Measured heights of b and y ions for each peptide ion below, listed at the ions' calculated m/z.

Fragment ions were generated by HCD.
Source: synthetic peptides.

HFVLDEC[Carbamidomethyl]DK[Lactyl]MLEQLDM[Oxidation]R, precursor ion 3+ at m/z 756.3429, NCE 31
175.119 74 y(1)
285.135 49 b(2)
322.154 100 y(2)
384.203 27 b(3)
437.181 76 y(3)
460.729 2 y(7)^2
497.287 35 b(4)
550.265 71 y(4)
608.769 5 b(9)^2
612.314 43 b(5)
678.324 90 y(5)
741.357 44 b(6)
807.367 97 y(6)
859.382 10 b(13)^2
901.387 11 b(7)
915.924 9 b(14)^2
920.451 75 y(7)
1051.491 57 y(8)
1366.634 2 y(10)

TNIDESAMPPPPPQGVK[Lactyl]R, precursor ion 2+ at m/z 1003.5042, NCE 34
175.119 2 y(1)
216.098 6 b(2)
329.182 2 b(3)
375.235 1 y(2)
444.209 3 b(4)
524.301 6 y(9)^2
531.325 1 y(4)
572.827 4 y(10)^2
660.284 1 b(6)
731.321 4 b(7)
756.436 3 y(6)
853.489 5 y(7)
862.361 3 b(8)
950.542 12 y(8)
1047.595 16 y(9)
1144.647 100 y(10)
1275.688 9 y(11)
1346.725 3 y(12)
1433.757 3 y(13)
1562.800 1 y(14)

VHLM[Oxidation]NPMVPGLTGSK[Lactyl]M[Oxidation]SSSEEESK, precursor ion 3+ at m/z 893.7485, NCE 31
147.113 25 y(1)
234.145 40 y(2)
237.135 15 b(2)
249.131 2 b(4)^2
311.140 1 y(5)^2
350.219 17 b(3)
354.679 40 b(6)^2
363.187 11 y(3)
420.199 8 b(7)^2
469.733 1 b(8)^2
492.230 22 y(4)
497.254 13 b(4)
515.206 1 y(9)^2
546.770 2 b(10)^2
611.297 78 b(5)
615.264 8 y(10)^2
621.273 7 y(5)
653.836 1 b(12)^2
658.780 7 y(11)^2
682.347 1 b(13)^2
708.305 19 y(6)
725.863 1 b(14)^2
794.356 7 y(14)^2
795.337 18 y(7)
839.390 63 b(7)
871.393 58 y(16)^2
882.369 32 y(8)
920.928 1 y(17)^2
938.459 100 b(8)
986.448 4 y(18)^2
986.470 1 b(18)^2
1029.404 37 y(9)
1035.511 3 b(9)
1091.996 3 y(20)^2
1092.533 9 b(10)
1165.513 11 y(21)^2
1205.617 4 b(11)
1223.550 1 b(22)^2
1229.520 5 y(10)
1306.665 3 b(12)
1316.552 5 y(11)
1363.686 1 b(13)
1373.574 22 y(12)
1450.718 3 b(14)
1474.621 6 y(13)
1644.727 1 y(15)
1741.780 7 y(16)

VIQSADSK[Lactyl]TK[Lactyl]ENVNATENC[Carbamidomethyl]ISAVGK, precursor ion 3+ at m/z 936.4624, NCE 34
147.113 14 y(1)
204.134 100 y(2)
213.160 59 b(2)
303.203 32 y(3)
341.218 42 b(3)
374.240 13 y(4)
428.250 35 b(4)
461.272 77 y(5)
574.356 23 y(6)
1234.084 14 y(22)^2

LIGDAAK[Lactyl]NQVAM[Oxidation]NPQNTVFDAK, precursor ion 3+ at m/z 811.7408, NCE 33
147.113 68 y(1)
218.150 76 y(2)
227.175 30 b(2)
284.197 13 b(3)
333.177 32 y(3)
371.211 20 b(7)^2
399.224 23 b(4)
480.245 100 y(4)
541.298 14 b(6)
579.314 39 y(5)
680.361 20 y(6)
741.414 16 b(7)
794.404 59 y(7)
877.431 15 b(16)^2
983.516 24 b(9)

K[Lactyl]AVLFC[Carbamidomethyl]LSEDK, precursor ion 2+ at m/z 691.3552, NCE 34
147.113 15 y(1)
262.140 15 y(2)
272.160 76 b(2)
371.229 100 b(3)
449.702 15 y(7)^2
478.214 34 y(4)
484.313 4 b(4)
591.298 18 y(5)

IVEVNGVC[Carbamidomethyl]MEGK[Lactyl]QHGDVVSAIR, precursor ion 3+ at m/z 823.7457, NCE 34
175.119 54 y(1)
213.160 100 b(2)
288.203 13 y(2)
342.202 74 b(3)
359.240 10 y(3)
441.271 7 b(4)
446.272 33 y(4)
477.262 9 y(9)^2
545.341 20 y(5)
641.349 6 y(11)^2
644.409 33 y(6)
669.860 38 y(12)^2
734.381 19 y(13)^2
759.436 15 y(7)
799.901 34 y(14)^2
816.457 89 y(8)
871.434 5 b(8)
953.516 81 y(9)
957.962 26 y(17)^2
1081.575 39 y(10)
1281.691 11 y(11)
1338.712 52 y(12)
1467.755 25 y(13)
1598.796 13 y(14)

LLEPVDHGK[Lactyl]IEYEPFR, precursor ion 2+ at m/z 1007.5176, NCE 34
175.119 22 y(1)
227.175 32 b(2)
356.218 10 b(3)
419.240 52 y(3)
548.283 5 y(4)
674.338 36 y(10)^2
711.346 20 y(5)
731.852 22 y(11)^2
781.386 8 y(12)^2
804.425 5 b(7)
829.912 100 y(13)^2
840.389 29 y(6)
950.976 6 y(15)^2
953.473 31 y(7)
1061.563 9 b(9)
1153.589 21 y(8)
1174.647 5 b(10)
1210.610 81 y(9)
1347.669 47 y(10)
1462.696 30 y(11)
1561.765 6 y(12)
1595.795 6 b(13)
1658.817 29 y(13)

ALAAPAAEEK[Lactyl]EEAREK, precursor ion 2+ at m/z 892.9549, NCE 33
147.113 2 y(1)
185.128 41 b(2)
256.166 87 b(3)
276.155 1 y(2)
327.203 12 b(4)
424.255 2 b(5)
432.257 5 y(3)
495.293 3 b(6)
503.294 10 y(4)
632.336 8 y(5)
645.812 9 y(10)^2
681.331 2 y(11)^2
729.857 70 y(12)^2
761.379 8 y(6)
765.376 18 y(13)^2
800.894 9 y(14)^2
961.495 12 y(7)
1090.537 15 y(8)
1219.580 16 y(9)
1290.617 19 y(10)
1361.654 13 y(11)
1458.707 100 y(12)
1529.744 7 y(13)
1600.781 7 y(14)

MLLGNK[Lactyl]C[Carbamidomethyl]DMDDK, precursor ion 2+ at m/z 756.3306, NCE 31
147.113 9 y(1)
245.132 100 b(2)
262.140 36 y(2)
358.216 10 b(3)
377.167 13 y(3)
415.237 4 b(4)
508.207 16 y(4)
529.280 9 b(5)
623.234 24 y(5)
729.396 6 b(6)
889.427 1 b(7)
1154.445 15 y(9)
1250.521 1 b(10)